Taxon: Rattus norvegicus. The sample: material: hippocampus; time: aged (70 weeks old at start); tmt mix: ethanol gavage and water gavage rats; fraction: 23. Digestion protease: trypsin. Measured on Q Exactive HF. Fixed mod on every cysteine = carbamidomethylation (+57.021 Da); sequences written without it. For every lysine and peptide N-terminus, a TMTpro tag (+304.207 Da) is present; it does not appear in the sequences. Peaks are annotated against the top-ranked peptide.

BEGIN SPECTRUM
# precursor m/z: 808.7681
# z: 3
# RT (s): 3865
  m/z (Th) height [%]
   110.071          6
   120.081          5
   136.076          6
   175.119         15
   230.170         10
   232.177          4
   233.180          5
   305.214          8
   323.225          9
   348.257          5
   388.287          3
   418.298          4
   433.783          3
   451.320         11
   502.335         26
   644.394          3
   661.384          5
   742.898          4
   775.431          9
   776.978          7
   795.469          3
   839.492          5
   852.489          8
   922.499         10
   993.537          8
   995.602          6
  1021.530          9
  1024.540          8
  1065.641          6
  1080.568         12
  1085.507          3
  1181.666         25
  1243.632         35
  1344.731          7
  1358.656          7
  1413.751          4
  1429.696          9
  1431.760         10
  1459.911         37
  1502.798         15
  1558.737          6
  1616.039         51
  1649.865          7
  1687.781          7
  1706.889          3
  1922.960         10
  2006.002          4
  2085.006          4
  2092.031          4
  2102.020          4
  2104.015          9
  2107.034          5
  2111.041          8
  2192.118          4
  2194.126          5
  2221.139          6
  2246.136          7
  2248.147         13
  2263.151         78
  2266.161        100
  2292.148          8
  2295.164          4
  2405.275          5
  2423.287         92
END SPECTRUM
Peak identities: y11 = 1243.632 | y4 = 502.335 | b5 = 1181.666 | b8 = 1502.798 | y1 = 175.119 | y10 = 1080.568 | y8 = 922.499 | b7 = 1431.760 | b12 = 1922.960 | y7 = 775.431 | y13 = 1429.696 | y9 = 993.537 | cleaved tag = 305.214 | b6 = 1344.731 | y15 = 1687.781 | y12 = 1358.656 | b9 = 1649.865 | y14 = 1558.737 | b3 = 995.602 | imm. Y = 136.076 | imm. F = 120.081 | b7-H2O = 1413.751 | b13-H2O = 2006.002 | b8-H2O++ = 742.898 | b2++ = 433.783 | b10 = 1706.889
Shortlist:
1. KEEADYSAFGTDTLIR (confidence 0.99)
Modifications: only the fixed ones
Share of listed intensity explained: 32%
Bond coverage: 12 of 15
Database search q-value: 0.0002
Protein match: Par-6 (Partitioning defective 6) homolog beta (C. elegans) (Predicted) (Pard6b, A6JXM9)
Organism: Rattus norvegicus